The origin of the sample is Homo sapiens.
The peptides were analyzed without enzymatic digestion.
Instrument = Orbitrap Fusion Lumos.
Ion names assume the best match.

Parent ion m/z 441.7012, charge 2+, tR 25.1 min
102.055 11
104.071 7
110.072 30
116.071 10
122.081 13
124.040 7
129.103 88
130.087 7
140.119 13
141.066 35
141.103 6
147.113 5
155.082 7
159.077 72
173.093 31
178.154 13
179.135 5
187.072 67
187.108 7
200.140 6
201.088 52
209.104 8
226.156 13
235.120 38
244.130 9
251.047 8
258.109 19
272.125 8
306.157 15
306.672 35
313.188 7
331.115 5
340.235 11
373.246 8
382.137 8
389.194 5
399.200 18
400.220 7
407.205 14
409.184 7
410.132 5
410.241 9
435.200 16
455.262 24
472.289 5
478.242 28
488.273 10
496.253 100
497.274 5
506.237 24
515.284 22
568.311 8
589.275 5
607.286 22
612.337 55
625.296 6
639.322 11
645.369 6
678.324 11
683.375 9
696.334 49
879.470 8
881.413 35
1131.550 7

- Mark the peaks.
  y4 399.200, y5 +P 496.253, y6 +E 625.296, y7 +A 696.334, b2 +GE 187.072, b3 +A 258.109, y2-H2O 173.093, y3-H2O 244.130, y5-H2O 478.242, y6-H2O 607.286, y7-H2O 678.324, a2 159.077, internal PHA 306.157, internal PHAT 407.205, internal AEPH 435.200, immonium E 102.055, immonium H 110.072

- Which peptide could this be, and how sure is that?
  GEAEPHATA (confidence 99%)
Looks chimeric with: AEAPPSKSP (2+), giving y1 116.071, b2 201.088, b3 272.125, y5 515.284, y6 612.337, y7 683.375